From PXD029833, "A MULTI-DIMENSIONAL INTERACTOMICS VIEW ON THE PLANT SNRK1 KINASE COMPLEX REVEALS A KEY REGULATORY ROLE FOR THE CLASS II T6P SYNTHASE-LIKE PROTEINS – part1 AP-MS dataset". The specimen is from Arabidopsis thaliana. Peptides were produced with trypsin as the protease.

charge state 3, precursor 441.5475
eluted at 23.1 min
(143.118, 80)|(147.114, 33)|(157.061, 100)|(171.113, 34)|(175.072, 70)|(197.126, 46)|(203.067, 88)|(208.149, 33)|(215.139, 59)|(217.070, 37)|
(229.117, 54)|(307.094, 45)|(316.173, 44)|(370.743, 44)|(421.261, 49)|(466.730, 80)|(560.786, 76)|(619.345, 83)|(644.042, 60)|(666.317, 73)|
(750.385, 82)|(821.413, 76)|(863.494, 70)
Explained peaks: {"y1 +K": 147.114, "y5": 619.345, "y6 +M": 750.385, "y7 +A": 821.413, "y10^2+ +AVE": 560.786, "b2 +SD": 203.067, "y8-H2O^2+": 466.730, "a2": 175.072, "int. AV-CO": 143.118, "int. AV": 171.113, "int. VE": 229.117}
Candidate: SDAVEAMESQKK, 90%
Modified residues: none
Elemental formula: C53H91N15O22S
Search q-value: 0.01
Measured neutral mass: 1321.621 Da
Residues the ladder does not order: S1-D2, A3-E5, E8-K11